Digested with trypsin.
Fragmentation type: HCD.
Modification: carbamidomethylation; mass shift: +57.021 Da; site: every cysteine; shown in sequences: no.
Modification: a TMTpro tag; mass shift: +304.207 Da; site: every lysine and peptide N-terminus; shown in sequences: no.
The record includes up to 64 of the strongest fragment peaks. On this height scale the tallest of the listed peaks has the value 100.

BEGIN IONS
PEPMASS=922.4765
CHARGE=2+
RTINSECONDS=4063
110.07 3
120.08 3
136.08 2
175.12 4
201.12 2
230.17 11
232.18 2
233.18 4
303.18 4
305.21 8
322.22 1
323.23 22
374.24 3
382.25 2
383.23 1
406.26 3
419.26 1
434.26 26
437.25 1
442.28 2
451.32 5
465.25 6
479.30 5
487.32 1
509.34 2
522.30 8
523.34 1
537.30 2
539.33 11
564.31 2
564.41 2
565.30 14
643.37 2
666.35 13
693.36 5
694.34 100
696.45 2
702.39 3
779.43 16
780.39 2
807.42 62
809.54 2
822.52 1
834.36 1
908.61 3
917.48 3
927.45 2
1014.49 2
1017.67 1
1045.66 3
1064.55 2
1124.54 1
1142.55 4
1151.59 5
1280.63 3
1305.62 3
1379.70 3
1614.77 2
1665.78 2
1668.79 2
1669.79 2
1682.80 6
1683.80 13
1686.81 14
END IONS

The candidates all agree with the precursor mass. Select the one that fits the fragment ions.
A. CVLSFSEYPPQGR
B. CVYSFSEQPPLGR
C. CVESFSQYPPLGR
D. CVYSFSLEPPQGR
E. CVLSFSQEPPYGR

Option C, CVESFSQYPPLGR. Matches (b and y ions) = 5 for A, 8 for B, 17 for C, 5 for D and 5 for E.

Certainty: 90%
Fragment annotation:
- 120.08: imm(F)
- 136.08: imm(Y)
- 175.12: y1
- 305.21: intact tag
- 437.25: a1
- 442.28: y4
- 465.25: b1
- 522.30: y5-NH3
- 539.33: y5
- 564.31: b2
- 693.36: b3
- 702.39: y6
- 780.39: b4
- 917.48: y8
- 927.45: b5
- 1014.49: b6
- 1064.55: y9
- 1124.54: b7-H2O
- 1142.55: b7
- 1151.59: y10
- 1280.63: y11
- 1305.62: b8
- 1379.70: y12